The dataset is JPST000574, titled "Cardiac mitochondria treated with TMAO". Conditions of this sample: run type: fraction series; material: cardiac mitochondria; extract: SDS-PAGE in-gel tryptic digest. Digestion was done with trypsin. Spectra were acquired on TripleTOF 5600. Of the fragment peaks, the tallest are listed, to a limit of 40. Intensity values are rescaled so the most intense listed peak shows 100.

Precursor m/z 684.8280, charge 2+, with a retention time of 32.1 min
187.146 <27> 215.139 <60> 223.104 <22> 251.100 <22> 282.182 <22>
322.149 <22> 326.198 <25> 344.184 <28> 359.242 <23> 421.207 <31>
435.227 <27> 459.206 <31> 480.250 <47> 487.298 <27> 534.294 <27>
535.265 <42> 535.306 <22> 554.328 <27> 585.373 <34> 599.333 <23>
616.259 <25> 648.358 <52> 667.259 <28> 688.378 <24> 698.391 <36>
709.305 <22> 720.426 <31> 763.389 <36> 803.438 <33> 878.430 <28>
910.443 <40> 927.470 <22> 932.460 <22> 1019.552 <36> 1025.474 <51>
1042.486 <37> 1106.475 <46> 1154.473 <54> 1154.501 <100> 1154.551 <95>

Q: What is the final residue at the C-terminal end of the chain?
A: That is lysine (K).

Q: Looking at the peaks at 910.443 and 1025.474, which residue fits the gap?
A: The residue matching the gap of 115.031 is aspartate (D), residue mass 115.027.

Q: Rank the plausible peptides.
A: TLEDFDLGTTEK (prob. 0.99)

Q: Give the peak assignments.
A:
a_2+: 187.15
b_2+: 215.14
b_3+: 344.18
b_4+: 459.21
y_5+: 535.27
y_6+: 648.36
y_7+: 763.39
y_8+: 910.44
y_9+: 1025.47
y_10+: 1154.50